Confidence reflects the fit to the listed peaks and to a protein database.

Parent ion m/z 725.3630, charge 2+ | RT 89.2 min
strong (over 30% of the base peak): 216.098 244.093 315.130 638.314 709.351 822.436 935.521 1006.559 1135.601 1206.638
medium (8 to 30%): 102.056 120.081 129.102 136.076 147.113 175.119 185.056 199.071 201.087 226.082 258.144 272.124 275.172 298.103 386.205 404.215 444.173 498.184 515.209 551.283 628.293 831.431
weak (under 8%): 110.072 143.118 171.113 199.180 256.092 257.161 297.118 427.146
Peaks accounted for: y1 +K at 147.113; y2 +Q at 275.172; y3 +E at 404.215; y4 +F at 551.283; y5 +S at 638.314; y6 +A at 709.351; y7 +L at 822.436; y8 +L at 935.521; y9 +A at 1006.559; y10 +E at 1135.601; y11 +A at 1206.638; b2 +NE at 244.093; b3 +A at 315.130; b4 +E at 444.173; b5 +A at 515.209; b6 +L at 628.293; y1-H2O at 129.102; y2-H2O at 257.161; y2-NH3 at 258.144; y3-H2O at 386.205; b2-H2O at 226.082; b3-H2O at 297.118; b3-NH3 at 298.103; b4-NH3 at 427.146; b5-NH3 at 498.184; a2 at 216.098; int(EA) at 201.087; int(AEA) at 272.124; immonium E at 102.056; immonium F at 120.081
Top hit: NEAEALLASFEQK, 0.99
Mods: none; Molecular formula: C63H100N16O23; Calculated monoisotopic mass: 1448.7147 Da; Error: -2.3 ppm; Intensity explained: 90%; Bonds covered: 11 of 12; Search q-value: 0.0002

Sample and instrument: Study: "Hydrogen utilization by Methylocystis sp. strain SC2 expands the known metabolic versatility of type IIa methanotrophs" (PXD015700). The biological source of the sample is Methylocystis hydrogenophila. Cell pellets lysed by sonication in 2% sodium deoxycholate with TCEP at 95 °C, alkylated with iodoacetamide, digested with LysC and trypsin, SDC removed with TFA, C18 desalted; label-free LC-MS/MS on Q Exactive. Sample details: strain: SC2; material: cells. The digestion used trypsin. The instrument used was Q Exactive.